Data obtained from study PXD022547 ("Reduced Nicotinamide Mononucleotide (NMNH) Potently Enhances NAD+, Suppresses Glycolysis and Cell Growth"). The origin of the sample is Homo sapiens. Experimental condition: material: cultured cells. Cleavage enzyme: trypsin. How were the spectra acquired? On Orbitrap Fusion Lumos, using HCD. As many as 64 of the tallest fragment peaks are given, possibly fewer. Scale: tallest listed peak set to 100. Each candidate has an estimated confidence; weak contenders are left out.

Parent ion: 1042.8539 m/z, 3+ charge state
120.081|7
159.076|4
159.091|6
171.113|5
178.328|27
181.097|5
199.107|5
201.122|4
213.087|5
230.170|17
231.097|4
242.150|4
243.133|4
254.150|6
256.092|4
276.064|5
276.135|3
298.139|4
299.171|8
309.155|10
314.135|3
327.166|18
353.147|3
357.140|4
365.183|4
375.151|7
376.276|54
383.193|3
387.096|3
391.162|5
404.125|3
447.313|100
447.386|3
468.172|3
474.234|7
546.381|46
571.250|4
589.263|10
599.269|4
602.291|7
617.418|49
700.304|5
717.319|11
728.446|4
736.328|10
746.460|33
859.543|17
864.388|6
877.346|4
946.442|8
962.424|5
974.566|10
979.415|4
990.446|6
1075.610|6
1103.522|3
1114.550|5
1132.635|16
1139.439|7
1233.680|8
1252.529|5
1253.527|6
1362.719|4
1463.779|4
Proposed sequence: FDPTQFQDC(+57.02)IIQGLTETGTDLEAVAK(+229.16)
Probability: 0.99
Modified residues: carbamidomethylation on C9 and a TMT 6/10/11-plex tag on K26
Chemical formula: C134[13C]4H217N32[15N]O47S
Calculated monoisotopic mass: 3125.5430 Da
Backbone bonds with an ion: 18 of 25
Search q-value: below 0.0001
From protein: eIF5-mimic protein 2 (BZW1, Q7L1Q6)
Protein positions: 27-52
Organism: Homo sapiens
Observed mass: 3125.540 Da
Explained peaks: 376.28 = y1+, 447.31 = y2+, 546.38 = y3+, 617.42 = y4+, 746.46 = y5+, 859.54 = y6+, 974.57 = y7+, 1075.61 = y8+, 1132.64 = y9+, 1233.68 = y10+, 1362.72 = y11+, 1463.78 = y12+, 589.26 = b5+, 736.33 = b6+, 864.39 = b7+, 979.42 = b8+, 1139.44 = b9+, 1252.53 = b10+, 728.45 = y5-H2O+, 571.25 = b5-H2O+, 159.08 = int TG, 171.11 = int GL, 181.10 = int PT-H2O, 199.11 = int PT, 213.09 = int DP, 231.10 = int TE, 242.15 = int IQ, 243.13 = int LE, 276.06 = int DC(+57.02), 276.14 = int QF, 299.17 = int IQG, 309.16 = int PTQ-H2O, 314.14 = int DPT, 327.17 = int PTQ, 375.15 = int TGTD, 391.16 = int FQD, 404.13 = int QDC(+57.02), 474.23 = int PTQF, 602.29 = int PTQFQ, 717.32 = int PTQFQD, 120.08 = imm. F, 230.17 = cleaved tag, 1253.53 = b10+ isotope